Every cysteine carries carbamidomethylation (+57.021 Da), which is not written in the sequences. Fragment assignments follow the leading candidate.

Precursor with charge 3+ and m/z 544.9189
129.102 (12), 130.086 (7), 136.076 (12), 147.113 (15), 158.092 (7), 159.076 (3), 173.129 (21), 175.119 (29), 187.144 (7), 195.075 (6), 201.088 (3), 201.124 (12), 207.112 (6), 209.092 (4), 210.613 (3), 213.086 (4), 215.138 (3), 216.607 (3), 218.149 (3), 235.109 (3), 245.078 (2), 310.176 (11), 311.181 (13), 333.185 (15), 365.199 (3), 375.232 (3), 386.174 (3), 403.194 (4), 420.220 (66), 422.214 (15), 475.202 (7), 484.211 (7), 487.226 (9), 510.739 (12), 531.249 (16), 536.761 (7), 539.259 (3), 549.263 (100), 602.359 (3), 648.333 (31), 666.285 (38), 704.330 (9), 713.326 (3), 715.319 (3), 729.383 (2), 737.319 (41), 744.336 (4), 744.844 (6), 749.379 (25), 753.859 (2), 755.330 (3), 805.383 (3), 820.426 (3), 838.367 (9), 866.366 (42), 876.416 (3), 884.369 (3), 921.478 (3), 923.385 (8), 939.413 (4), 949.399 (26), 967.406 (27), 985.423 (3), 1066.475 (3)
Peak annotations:
mz,ion
158.092,y(1)-NH3
159.076,internal GT
173.129,internal TV-CO
175.119,y(1)
201.088,internal AE
201.124,internal TV
209.092,b(2)-H2O
210.613,y(4)++
245.078,internal ED
311.181,internal PGR
333.185,y(3)
403.194,y(4)-NH3
420.220,y(4)
422.214,b(4)-H2O
484.211,b(9)-H2O++
531.249,y(5)-H2O
549.263,y(5)
648.333,y(6)
666.285,b(6)-H2O
737.319,b(7)-H2O
749.379,y(7)
755.330,b(7)
866.366,b(8)-H2O
884.369,b(8)
967.406,b(9)-H2O
985.423,b(9)
1066.475,b(10)-H2O
First choice: EPGREDAETVESGTR (confidence 0.99)
Mods: none; Calculated monoisotopic mass: 1631.7387 Da; Observed mass: 1631.735 Da; Residues the ladder does not order: E1-A7, G13-T14
Apparently also in the isolation window: RNDTPETASRPFDK/3 at m/z 545.27, with y(1) 147.113, b(4) 487.226, b(6) 713.326, y(7) 820.426, y(8) 921.478

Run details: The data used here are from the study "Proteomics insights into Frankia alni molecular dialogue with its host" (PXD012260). Organism(s): Frankia alni ACN14a. Proteomic profiling of the nitrogen-fixing actinobacterium Frankia alni ACN14a to define proteins involved in its molecular dialogue with its actinorhizal plant host. Proteolysis: trypsin. Instrument for these spectra: Q Exactive.